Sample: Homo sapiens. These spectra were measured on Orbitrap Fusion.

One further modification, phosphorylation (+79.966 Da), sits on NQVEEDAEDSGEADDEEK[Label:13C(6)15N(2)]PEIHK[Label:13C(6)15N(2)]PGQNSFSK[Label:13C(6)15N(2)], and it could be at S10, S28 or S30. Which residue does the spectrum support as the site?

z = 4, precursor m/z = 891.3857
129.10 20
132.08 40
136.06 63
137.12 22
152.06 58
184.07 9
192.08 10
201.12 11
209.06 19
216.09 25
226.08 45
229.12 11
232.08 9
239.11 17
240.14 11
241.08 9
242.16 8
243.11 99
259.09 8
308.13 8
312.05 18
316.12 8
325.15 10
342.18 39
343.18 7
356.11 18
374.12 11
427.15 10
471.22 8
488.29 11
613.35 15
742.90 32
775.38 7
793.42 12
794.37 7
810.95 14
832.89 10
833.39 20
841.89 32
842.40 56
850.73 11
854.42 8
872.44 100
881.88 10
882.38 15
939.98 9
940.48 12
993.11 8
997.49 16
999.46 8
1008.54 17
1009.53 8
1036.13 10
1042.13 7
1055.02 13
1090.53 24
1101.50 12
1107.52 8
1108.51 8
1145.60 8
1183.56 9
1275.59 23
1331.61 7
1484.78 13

The modification sits at S10, so the peptide is NQVEEDAEDS[Phospho]GEADDEEK[Label:13C(6)15N(2)]PEIHK[Label:13C(6)15N(2)]PGQNSFSK[Label:13C(6)15N(2)]. Ion(s) y13++ at 742.90, y8 at 872.44 and y19++ at 1090.53: match for S10, no match for S28. Checked against y13++ at 742.90, y8 at 872.44 and y19++ at 1090.53: S10 fits, no fit for S30.

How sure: 0.99
What each peak is:
| m/z | ion |
|---|---|
| 242.16 | y2 |
| 775.38 | y7 |
| 872.44 | y8 |
| 1008.54 | y9 |
| 1145.60 | y10 |
| 1484.78 | y13 |
| 742.90 | y13++ |
| 810.95 | y14++ |
| 939.98 | y16++ |
| 997.49 | y17++ |
| 1055.02 | y18++ |
| 1090.53 | y19++ |
| 1183.56 | y21++ |
| 243.11 | b2 |
| 342.18 | b3 |
| 471.22 | b4 |
| 137.12 | y1-H2O |
| 854.42 | y8-H2O |
| 1275.59 | y23-H3PO4++ |
| 226.08 | b2-NH3 |
| 325.15 | b3-NH3 |
| 201.12 | internal VE-CO |
| 229.12 | internal VE |
| 241.08 | internal EE-H2O |
| 259.09 | internal EE |
| 316.12 | internal EDA |
| 356.11 | internal EED-H2O |
| 374.12 | internal EED |
| 613.35 | internal PEIHK[Label:13C(6)15N(2)] |
| 343.18 | b3 M+1 |
| 940.48 | y16++ M+1 |
| 1009.53 | y9 M+1 |